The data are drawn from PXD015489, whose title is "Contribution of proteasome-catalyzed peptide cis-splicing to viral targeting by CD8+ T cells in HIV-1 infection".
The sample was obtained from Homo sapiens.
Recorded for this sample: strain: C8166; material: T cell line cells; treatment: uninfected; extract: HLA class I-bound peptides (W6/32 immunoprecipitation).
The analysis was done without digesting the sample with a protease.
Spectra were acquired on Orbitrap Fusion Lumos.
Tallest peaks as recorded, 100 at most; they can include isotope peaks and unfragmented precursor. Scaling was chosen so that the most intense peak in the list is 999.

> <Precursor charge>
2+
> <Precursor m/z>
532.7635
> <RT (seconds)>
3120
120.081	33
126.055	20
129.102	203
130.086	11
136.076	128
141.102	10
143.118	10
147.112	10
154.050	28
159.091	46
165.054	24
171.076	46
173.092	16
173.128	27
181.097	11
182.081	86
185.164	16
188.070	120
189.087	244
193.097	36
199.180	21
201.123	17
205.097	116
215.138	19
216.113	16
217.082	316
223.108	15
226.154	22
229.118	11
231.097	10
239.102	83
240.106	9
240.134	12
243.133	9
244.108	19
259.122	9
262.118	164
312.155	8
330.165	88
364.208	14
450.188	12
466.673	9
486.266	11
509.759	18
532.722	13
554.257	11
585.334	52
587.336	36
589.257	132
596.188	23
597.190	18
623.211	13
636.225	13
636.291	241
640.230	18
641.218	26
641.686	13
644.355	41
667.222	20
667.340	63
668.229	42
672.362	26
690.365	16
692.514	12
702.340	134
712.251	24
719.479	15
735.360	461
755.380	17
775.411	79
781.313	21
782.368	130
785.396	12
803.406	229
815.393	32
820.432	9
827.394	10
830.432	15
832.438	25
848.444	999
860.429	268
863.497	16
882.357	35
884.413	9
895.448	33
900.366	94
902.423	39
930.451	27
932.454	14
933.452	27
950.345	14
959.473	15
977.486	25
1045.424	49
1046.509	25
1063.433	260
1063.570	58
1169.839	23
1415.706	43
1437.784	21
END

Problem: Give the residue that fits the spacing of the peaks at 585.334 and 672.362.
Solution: The step is 87.028; serine (S) has residue mass 87.032 and matches it.

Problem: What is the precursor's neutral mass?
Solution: Neutral mass: 1063.512 Da; formula: (m/z − 1.00728) × 2.

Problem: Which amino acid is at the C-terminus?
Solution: Tryptophan, written W.

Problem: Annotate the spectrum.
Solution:
mz,ion
159.091,imm(W)
189.087,a2
205.097,y1
215.138,EL-CO internal
217.082,b2
243.133,EL internal
244.108,y2-H2O
262.118,y2
312.155,b3-H2O
330.165,b3
585.334,b5
636.291,y5
672.362,b6
735.360,y6
775.411,a7
785.396,b7-H2O
803.406,b7
830.432,y7-H2O
832.438,a8
848.444,y7
860.429,b8
959.473,y8-H2O
977.486,y8

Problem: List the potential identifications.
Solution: SELVRSMGW, probability 99%

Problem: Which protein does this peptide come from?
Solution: Cullin-9 (CUL9, Q8IWT3), residues 311 to 319.

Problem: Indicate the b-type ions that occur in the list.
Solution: b2, b3, b5, b6, b7 and b8.

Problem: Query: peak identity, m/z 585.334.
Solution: m/z 585.334 is identified as b5, representing the first 5 residues (SELVR), charge 1+.